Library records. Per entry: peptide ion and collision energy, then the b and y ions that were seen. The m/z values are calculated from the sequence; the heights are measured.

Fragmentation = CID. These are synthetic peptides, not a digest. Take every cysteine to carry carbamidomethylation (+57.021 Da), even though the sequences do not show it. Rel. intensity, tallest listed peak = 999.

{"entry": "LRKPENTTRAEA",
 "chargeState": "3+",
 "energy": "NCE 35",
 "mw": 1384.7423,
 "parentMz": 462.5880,
 "peak_list": [[270.1924, 250, "b2"], [290.1347, 250, "y3"], [312.6950, 107, "b5^2"], [324.6692, 36, "y6^2"], [369.7165, 214, "b6^2"], [381.6907, 71, "y7^2"], [398.2874, 285, "b3"], [420.2403, 107, "b7^2"], [446.2358, 321, "y4"], [494.7383, 71, "y9^2"], [495.3402, 143, "b4"], [547.2834, 856, "y5"], [548.8147, 464, "b9^2"], [558.7858, 321, "y10^2"], [584.3333, 107, "b10^2"], [624.3828, 285, "b5"], [636.8364, 36, "y11^2"], [648.3311, 999, "y6"], [738.4257, 71, "b6"], [762.3741, 428, "y7"]]}

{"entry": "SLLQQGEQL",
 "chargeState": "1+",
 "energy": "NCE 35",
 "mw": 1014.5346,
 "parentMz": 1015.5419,
 "peak_list": [[314.2074, 20, "b3"], [442.2660, 70, "b4"], [570.3246, 230, "b5"], [574.2831, 400, "y5"], [627.3461, 100, "b6"], [702.3417, 400, "y6"], [756.3887, 649, "b7"], [815.4258, 430, "y7"], [884.4472, 999, "b8"]]}

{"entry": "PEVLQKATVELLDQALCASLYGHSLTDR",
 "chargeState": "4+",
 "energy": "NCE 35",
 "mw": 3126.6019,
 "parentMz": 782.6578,
 "peak_list": [[227.1026, 20, "b2"], [326.1711, 70, "b3"], [364.6879, 20, "y6^2"], [391.1936, 10, "y3"], [393.1987, 10, "y7^2"], [439.2551, 40, "b4"], [460.5506, 10, "y12^3"], [474.7303, 30, "y8^2"], [498.2453, 20, "y13^3"], [504.2776, 20, "y4"], [521.9243, 20, "y14^3"], [531.2723, 30, "y9^2"], [548.3058, 60, "b10^2"], [564.6105, 10, "y15^3"], [567.3137, 120, "b5"], [574.7884, 60, "y10^2"], [591.3097, 110, "y5"], [602.9528, 20, "y16^3"], [604.8479, 220, "b11^2"], [610.3069, 80, "y11^2"], [640.6475, 40, "y17^3"], [661.3900, 100, "b12^2"], [678.3422, 60, "y18^3"], [690.3223, 290, "y12^2"], [695.4086, 40, "b6"], [718.9034, 190, "b13^2"], [721.3564, 20, "y19^3"], [728.3686, 40, "y6"], [746.8643, 549, "y13^2"], [754.3792, 40, "y20^3"], [766.4457, 50, "b7"], [818.4512, 100, "b15^2"], [846.4121, 270, "y15^2"], [854.4391, 70, "y23^3"], [867.4935, 40, "b8"], [874.9933, 20, "b16^2"], [875.4511, 20, "b24^3"], [897.1253, 60, "y24^3"], [903.9256, 999, "y16^2"], [913.1458, 10, "b25^3"], [934.8200, 100, "y25^3"], [946.8284, 20, "b26^3"], [948.4534, 120, "y8"], [955.0086, 20, "b17^2"], [960.4677, 490, "y17^2"], [966.5618, 50, "b9"], [967.8428, 420, "y26^3"], [985.1707, 20, "b27^3"], [990.5272, 10, "b18^2"], [1010.8570, 60, "y27^3"], [1017.0096, 180, "y18^2"], [1061.5375, 30, "y9"], [1081.5310, 150, "y19^2"], [1095.6045, 60, "b10"], [1131.0652, 40, "y20^2"], [1148.5695, 30, "y10"], [1181.5890, 20, "y21^2"], [1208.6885, 60, "b11"], [1217.1075, 30, "y22^2"], [1219.6066, 20, "y11"], [1321.7726, 20, "b12"]]}